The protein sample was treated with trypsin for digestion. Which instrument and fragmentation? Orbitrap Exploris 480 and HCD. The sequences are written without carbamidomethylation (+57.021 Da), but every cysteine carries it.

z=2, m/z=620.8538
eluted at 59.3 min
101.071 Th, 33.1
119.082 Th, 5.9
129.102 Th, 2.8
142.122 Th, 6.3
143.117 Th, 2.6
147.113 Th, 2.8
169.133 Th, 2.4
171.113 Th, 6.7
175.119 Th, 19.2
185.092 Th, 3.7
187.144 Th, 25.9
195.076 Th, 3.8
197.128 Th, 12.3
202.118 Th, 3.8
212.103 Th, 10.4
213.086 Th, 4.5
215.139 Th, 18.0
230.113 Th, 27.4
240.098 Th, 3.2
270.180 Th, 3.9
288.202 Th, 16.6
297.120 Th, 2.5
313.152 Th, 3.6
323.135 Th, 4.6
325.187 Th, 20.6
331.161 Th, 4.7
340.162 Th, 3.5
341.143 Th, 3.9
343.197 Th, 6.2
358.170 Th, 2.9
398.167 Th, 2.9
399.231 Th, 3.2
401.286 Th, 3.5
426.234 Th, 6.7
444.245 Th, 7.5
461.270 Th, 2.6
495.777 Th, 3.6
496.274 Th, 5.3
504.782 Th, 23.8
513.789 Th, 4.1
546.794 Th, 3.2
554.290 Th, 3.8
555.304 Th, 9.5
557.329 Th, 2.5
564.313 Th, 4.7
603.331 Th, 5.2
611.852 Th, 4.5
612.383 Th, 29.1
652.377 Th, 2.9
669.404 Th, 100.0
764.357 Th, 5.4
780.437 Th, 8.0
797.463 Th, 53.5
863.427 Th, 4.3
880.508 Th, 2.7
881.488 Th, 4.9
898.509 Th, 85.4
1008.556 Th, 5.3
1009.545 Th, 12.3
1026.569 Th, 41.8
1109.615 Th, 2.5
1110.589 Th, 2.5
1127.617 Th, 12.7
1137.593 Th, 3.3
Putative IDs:
#1 ITQTQGPNILR - 0.99
Mods: none
Formula: C53H93N17O17
Calculated mass: 1239.6935 Da
Error: -0.4 ppm
Cleavages seen: 9 of 10
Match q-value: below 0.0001
Order taken from the database: P7-N8
Fragment matches: y6+ at 669.404, y8+ at 898.509, y7+ at 797.463, y9+ at 1026.569, Imm-Q at 101.071, y5+ at 612.383, int(TQ) at 230.113, a2+ at 187.144, y9-H2O++ at 504.782, b3-H2O+ at 325.187, y1+ at 175.119, b2+ at 215.139, y2+ at 288.202, y10+ at 1127.617, y9-NH3+ at 1009.545, b2-H2O+ at 197.128, int(PN) at 212.103, y10-H2O++ at 555.304, y7-NH3+ at 780.437, b4+ at 444.245, b4-H2O+ at 426.234, b3+ at 343.197, y9-H2O+ at 1008.556, y8-NH3+ at 881.488, int(TQT) at 331.161, y10++ at 564.313, p-H2O++ at 611.852, y9++ at 513.789, b5-H2O+ at 554.290, int(TQ-CO) at 202.118, int(TQT-H2O) at 313.152, y3+ at 401.286, int(QTQ-H2O) at 340.162, y7++ at 399.231, y6-NH3+ at 652.377, int(QTQ) at 358.170, y8-H2O+ at 880.508, y10-H2O+ at 1109.615, y10-NH3+ at 1110.589